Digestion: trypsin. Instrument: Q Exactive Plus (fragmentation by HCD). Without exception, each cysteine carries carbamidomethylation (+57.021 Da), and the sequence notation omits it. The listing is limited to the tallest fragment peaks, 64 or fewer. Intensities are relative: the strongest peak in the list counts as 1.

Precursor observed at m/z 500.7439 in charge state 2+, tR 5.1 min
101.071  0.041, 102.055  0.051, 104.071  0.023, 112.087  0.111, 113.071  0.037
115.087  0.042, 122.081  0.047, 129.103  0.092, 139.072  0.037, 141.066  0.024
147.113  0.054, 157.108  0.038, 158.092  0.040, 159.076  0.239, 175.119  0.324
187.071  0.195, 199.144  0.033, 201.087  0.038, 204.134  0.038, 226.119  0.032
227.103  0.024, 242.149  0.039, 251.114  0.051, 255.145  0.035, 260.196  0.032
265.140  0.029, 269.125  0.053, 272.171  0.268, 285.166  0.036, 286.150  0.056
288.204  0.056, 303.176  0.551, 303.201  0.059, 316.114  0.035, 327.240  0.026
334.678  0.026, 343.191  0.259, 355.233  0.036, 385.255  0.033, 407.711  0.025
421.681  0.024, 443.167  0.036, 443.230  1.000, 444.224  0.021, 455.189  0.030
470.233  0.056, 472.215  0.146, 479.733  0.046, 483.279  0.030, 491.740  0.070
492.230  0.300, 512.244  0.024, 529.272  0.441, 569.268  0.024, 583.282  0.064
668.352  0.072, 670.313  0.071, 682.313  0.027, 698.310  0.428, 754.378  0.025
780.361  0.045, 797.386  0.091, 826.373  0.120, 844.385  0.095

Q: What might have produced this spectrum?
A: DAERPEQR (0.99)

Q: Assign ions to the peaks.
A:
y1: 175.119
y2: 303.176
y4: 529.272
y4^2: 265.140
y5^2: 343.191
y6^2: 407.711
y7^2: 443.230
b2: 187.071
b3: 316.114
b4: 472.215
b5: 569.268
b6: 698.310
b7: 826.373
y1-H2O: 157.108
y1-NH3: 158.092
y2-H2O: 285.166
y2-NH3: 286.150
y4-NH3: 512.244
y5-NH3: 668.352
y5-NH3^2: 334.678
y6-NH3: 797.386
b4-NH3: 455.189
a2: 159.076
a6: 670.313
p-H2O^2: 491.740
p-NH3^2: 492.230
int(AE): 201.087
int(PE): 227.103
imm(Q): 101.071
imm(E): 102.055
imm(R-NH3): 112.087